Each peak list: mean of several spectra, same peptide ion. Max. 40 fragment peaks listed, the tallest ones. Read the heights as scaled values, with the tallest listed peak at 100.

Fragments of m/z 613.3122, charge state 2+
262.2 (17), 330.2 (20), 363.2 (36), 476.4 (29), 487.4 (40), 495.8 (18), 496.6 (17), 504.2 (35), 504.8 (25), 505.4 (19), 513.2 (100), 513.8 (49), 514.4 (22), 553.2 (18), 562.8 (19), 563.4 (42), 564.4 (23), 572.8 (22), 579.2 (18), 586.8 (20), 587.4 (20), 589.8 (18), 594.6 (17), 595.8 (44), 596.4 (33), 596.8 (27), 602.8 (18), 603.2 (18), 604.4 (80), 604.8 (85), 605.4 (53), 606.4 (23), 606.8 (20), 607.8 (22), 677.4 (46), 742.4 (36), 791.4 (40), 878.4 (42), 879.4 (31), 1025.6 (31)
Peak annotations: 513.2 (y9^2+), 604.8 (parent-18^2+), 677.4 (y6), 878.4 (y8), 563.4 (y5), 791.4 (y7), 363.2 (y3), 1025.6 (y9), 476.4 (y4), 330.2 (b3-18), 262.2 (y2)
Peptide: LSFSNNSLTSR
Reliability: 99%
Calculated mass: 1224.6099 Da; Explained intensity: 38%; Order taken from the database: L1-S2, S10-R11

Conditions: Sample from Danio rerio. The peptide ions were fragmented by CID. Fragment masses are of low resolution, good to about 0.5 m/z.